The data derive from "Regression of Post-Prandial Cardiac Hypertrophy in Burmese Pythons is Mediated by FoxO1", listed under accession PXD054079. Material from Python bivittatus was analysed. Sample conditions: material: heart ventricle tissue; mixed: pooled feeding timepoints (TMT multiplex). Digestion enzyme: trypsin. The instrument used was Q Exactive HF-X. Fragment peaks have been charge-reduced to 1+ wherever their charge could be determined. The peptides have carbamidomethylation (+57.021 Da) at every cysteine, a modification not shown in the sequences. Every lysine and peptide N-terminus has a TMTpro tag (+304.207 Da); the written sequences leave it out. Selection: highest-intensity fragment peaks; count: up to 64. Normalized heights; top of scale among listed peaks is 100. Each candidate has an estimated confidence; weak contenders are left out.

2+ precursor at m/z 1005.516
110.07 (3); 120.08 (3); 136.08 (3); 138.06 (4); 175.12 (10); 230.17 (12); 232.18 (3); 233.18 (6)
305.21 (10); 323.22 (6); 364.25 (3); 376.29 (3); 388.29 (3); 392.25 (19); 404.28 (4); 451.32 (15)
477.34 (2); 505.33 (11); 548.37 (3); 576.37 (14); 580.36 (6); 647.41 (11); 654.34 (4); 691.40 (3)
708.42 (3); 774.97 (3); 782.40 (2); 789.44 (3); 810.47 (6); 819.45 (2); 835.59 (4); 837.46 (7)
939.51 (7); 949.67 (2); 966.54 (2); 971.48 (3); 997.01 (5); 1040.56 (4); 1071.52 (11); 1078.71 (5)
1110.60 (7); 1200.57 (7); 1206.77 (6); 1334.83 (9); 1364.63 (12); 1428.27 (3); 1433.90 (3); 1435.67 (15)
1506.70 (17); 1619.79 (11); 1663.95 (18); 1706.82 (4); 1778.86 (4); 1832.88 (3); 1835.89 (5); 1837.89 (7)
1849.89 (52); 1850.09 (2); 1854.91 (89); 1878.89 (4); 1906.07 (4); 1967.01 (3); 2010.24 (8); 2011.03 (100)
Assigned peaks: 175.12 -> y1 +R, 654.34 -> y5, 782.40 -> y6 +Q, 1071.52 -> y9 +TST, 1200.57 -> y10 +E, 392.25 -> b1 +S, 505.33 -> b2 +I, 576.37 -> b3 +A, 647.41 -> b4 +A, 810.47 -> b5 +Y, 939.51 -> b6 +E, 1040.56 -> b7 +T, 364.25 -> a1, 477.34 -> a2, 548.37 -> a3, 997.01 -> precursor-17(2+), 120.08 -> Imm-F, 136.08 -> Imm-Y, 305.21 -> intact tag
Proposed peptides: {"SIAAYETSTQGFQFR": 0.99}
Mods: only the fixed ones; Molecular formula: C84[13C]7H137N21[15N]2O28; Share of listed intensity explained: 22%; Order not fixed by the main ion series: S8-T9, G11-F14